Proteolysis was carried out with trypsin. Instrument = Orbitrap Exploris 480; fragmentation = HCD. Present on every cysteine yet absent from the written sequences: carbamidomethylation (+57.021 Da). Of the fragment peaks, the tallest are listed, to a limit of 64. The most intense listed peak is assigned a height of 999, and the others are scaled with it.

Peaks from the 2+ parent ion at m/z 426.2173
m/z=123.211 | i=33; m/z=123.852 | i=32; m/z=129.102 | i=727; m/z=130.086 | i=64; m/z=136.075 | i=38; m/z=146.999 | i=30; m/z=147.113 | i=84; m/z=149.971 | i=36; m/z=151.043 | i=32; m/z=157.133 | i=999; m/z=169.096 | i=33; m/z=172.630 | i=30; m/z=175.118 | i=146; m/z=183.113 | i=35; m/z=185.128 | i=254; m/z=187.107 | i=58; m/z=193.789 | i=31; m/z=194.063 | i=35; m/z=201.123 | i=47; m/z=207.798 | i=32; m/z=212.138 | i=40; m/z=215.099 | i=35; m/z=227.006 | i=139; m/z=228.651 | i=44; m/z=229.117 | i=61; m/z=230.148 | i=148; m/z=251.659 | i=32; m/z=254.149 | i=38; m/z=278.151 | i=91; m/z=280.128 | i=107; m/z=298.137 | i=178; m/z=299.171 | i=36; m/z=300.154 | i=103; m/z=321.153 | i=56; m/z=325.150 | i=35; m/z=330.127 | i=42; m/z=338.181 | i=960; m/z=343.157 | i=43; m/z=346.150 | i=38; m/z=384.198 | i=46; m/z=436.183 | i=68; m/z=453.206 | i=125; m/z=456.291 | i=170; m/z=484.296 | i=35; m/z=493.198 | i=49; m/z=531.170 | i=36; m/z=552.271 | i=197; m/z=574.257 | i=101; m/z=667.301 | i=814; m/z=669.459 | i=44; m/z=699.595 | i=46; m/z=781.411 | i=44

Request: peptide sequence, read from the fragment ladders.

With m/z 426.2173 and charge 2+, the precursor has a neutral mass of 850.420 Da.

With water plus a proton (19.018) as the starting point, the y ladder from the C-terminus reads:
y1 175.118: +156.100 = R
y2 338.181: +163.063 = Y
y3 453.206: +115.025 = D
y4 552.271: +99.065 = V
y5 667.301: +115.030 = D
The gap from the last y ion to the whole peptide (MH+) is 184.13, which corresponds to a gap consistent with A + L/I

The b-ion series, read from the N-terminus, with a start of 1.007 (one proton):
b2 185.128: +184.121 = a gap consistent with A + L/I
b3 300.154: +115.026 = D

These singly charged ions give only part of the sequence: [gap 184.121]DVDYR.

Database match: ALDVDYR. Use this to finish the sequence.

184.121: AL, 184.121 by calculation
Whole peptide: calculated 850.418 Da, measured 850.420.

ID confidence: firm, 99%
Peak assignments: 157.133 a2, 338.181 y2, 667.301 y5, 185.128 b2, 552.271 y4, 175.118 y1, 453.206 y3, 300.154 b3, 436.183 y3-NH3, 229.117 internal-LD, 321.153 y2-NH3, 201.123 internal-LD-CO, 330.127 internal-DVD, 136.075 imm(Y), 325.150 y5-H2O++